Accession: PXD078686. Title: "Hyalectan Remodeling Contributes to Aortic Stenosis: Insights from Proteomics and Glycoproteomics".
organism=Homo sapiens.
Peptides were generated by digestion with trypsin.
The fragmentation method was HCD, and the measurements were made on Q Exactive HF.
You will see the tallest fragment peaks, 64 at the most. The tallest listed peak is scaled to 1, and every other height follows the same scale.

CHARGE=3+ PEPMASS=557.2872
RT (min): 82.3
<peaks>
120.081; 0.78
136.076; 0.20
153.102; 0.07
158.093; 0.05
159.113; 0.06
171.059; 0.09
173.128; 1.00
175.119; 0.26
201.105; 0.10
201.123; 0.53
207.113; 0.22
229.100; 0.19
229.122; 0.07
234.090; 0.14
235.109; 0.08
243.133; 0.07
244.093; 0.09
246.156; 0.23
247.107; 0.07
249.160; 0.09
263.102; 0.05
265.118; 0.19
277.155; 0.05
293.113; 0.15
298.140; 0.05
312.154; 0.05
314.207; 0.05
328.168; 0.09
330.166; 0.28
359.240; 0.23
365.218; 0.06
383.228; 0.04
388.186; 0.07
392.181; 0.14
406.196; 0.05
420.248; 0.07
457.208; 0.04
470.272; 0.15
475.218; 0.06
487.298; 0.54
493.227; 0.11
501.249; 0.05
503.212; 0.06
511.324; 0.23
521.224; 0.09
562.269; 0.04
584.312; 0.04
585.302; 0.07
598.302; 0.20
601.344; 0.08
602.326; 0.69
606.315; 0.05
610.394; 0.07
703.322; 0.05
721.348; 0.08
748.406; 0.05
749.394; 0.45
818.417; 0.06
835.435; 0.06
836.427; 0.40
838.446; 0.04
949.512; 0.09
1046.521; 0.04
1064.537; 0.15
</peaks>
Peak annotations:
175.12  y1
246.16  y2
359.24  y3
487.30  y4
602.33  y5
749.39  y6
836.43  y7
949.51  y8
1064.54  y9
201.12  b2
330.17  b3
493.23  b4
606.32  b5
158.09  y1-NH3
470.27  y4-NH3
585.30  y5-NH3
818.42  y7-H2O
1046.52  y9-H2O
312.15  b3-H2O
475.22  b4-H2O
173.13  a2
207.11  internal-SF-CO
235.11  internal-SF
243.13  internal-LE
244.09  internal-N[Deamidated]Q
249.16  internal-YL-CO
263.10  internal-FN[Deamidated]
265.12  internal-EY-CO
277.16  internal-YL
293.11  internal-EY
388.19  internal-LEY-H2O
392.18  internal-YLD
406.20  internal-LEY
521.22  internal-EYLD
120.08  F immonium
136.08  Y immonium
Proposed peptide: SLEYLDLSFN[Deamidated]QIAR
Estimated confidence: confident
PTMs: deamidation on N10
Formula: C75H116N18O25
Theoretical neutral mass: 1668.8359 Da
Mass error: +2.3 ppm
Explained intensity: 78%
Bonds covered: 12 of 13
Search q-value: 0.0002
Protein match: Lumican (LUM, P51884)
Order not shown by the fragments: S1-L2